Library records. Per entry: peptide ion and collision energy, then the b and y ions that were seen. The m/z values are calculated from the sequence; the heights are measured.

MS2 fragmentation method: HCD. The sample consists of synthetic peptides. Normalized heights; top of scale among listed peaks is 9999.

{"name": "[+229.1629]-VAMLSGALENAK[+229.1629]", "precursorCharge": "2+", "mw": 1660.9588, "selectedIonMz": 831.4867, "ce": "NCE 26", "x": [329.239,376.276,400.276,447.313,531.316,561.356,644.400,690.398,731.432,788.454,803.482,859.491,874.520,931.541,972.575,1018.573,1101.618,1131.657,1215.661,1262.698,1286.698,1333.735], "int": [8998,7499,6601,2300,7201,6298,8700,3601,4899,1999,4699,4699,2199,5698,3701,9999,4299,5600,1200,4599,3200,7797], "ion": ["b1","y1","b2","y2","b3","y3","b4","y4","b5","b6","y5","b7","y6","y7","b8","y8","b9","y9","b10","y10","b11","y11"]}

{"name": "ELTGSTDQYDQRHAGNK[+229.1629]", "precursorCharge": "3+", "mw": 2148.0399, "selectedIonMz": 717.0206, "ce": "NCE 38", "x": [243.134,376.276,378.222,456.272,520.302,547.340,577.815,618.377,659.347,723.376,755.436,780.889,831.413,874.929,903.440,953.964], "int": [2700,1600,700,800,9999,1700,2300,1899,3100,6601,1000,5000,4299,2800,6201,7299], "ion": ["b2","y1","y5(2+)","y6(2+)","y7(2+)","y3","y8(2+)","y4","y9(2+)","y10(2+)","y5","y11(2+)","y12(2+)","y13(2+)","y14(2+)","y15(2+)"]}

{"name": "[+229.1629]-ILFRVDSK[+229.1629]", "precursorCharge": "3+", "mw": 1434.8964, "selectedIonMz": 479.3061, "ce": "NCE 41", "x": [343.254,376.276,380.258,417.256,429.792,456.338,463.308,487.305,490.790,530.821,547.332,578.335,603.407,677.403,973.603,980.573,1060.635,1093.657], "int": [8100,2600,1899,500,200,9101,9999,3798,400,400,1200,6000,3000,3000,100,100,200,200], "ion": ["b1","y1","b4(2+)","y5(2+)","b5(2+)","b2","y2","b6(2+)","y6(2+)","b7(2+)","y7(2+)","y3","b3","y4","b6","y6","b7","y7"]}

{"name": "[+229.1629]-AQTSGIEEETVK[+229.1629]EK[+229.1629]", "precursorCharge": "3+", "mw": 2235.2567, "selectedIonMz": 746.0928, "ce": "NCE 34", "x": [301.207,376.276,429.266,431.792,481.326,505.318,530.314,531.850,596.371,617.346,660.892,674.367,725.414,781.956,787.451,810.466,853.982,862.576,866.480,904.506,916.494,931.001,968.536,1045.536,1062.692,1174.579,1191.735,1275.627,1320.777,1374.695,1449.820], "int": [8900,9701,8900,3501,4099,6498,4399,9999,7299,3300,6601,6601,4099,1500,6298,4399,5800,6098,5898,6201,6201,5097,5600,3601,2600,4199,1500,1300,2099,1400,1500], "ion": ["b1","y1","b2","y3(2+)","y4(2+)","y2","b3","y5(2+)","y6(2+)","b4","y7(2+)","b5","y8(2+)","y9(2+)","b6","y10(2+)","y11(2+)","y3","b12(2+)","y12(2+)","b7","b13(2+)","y13(2+)","b8","y5","b9","y6","b10","y7","b11","y8"]}

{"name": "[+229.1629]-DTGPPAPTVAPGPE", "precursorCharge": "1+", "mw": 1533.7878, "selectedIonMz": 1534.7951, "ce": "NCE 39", "x": [245.113,302.135,345.197,399.187,446.245,470.225,503.266,600.319,697.372,768.409,865.462,966.509,1032.536,1065.578,1136.615], "int": [4299,1800,5800,4099,5497,800,9501,9999,2600,7900,600,3200,200,1600,800], "ion": ["y2","y3","b1","y4","b2","y5","b3","b4","b5","b6","b7","b8","y11","b9","b10"]}

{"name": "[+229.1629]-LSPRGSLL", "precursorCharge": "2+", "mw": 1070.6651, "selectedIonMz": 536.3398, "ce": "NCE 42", "x": [132.102,245.186,342.224,343.254,370.734,414.250,430.286,470.793,642.393,729.425,740.462,827.494], "int": [2300,1800,3501,4799,1300,1800,9999,1300,2400,3100,200,200], "ion": ["y1","y2","b4(2+)","b1","b5(2+)","b6(2+)","b2","b7(2+)","y6","y7","b5","b6"]}

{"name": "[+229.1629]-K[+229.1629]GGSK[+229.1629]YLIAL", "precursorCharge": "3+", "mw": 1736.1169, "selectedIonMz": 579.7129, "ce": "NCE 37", "x": [132.102,203.139,294.218,322.728,351.239,475.318,573.384,575.855,654.916,711.458,768.000,803.518], "int": [3123,3749,1874,625,1250,9999,1874,1250,4374,6872,2500,625], "ion": ["y1","y2","b1(2+)","b2(2+)","b3(2+)","y6(2+)","b5(2+)","y9(2+)","b6(2+)","b7(2+)","b8(2+)","b9(2+)"]}

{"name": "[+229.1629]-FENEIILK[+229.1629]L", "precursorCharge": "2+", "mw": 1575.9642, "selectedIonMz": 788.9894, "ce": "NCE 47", "x": [377.239,489.360,506.281,602.444,620.324,715.528,749.367,828.612,862.451,975.535,1088.619], "int": [4299,3200,4399,1999,4399,1200,9999,300,3701,1100,200], "ion": ["b1","y2","b2","y3","b3","y4","b4","y5","b5","b6","b7"]}

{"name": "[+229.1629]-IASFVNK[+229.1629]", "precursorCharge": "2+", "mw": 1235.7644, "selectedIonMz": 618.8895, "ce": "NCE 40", "x": [343.254,376.276,414.291,490.319,501.323,589.387,648.392,736.456,747.460,823.488,861.503,894.525], "int": [9999,5297,6098,6899,5297,3601,4399,1800,2700,2800,1100,4499], "ion": ["b1","y1","b2","y2","b3","y3","b4","y4","b5","y5","b6","y6"]}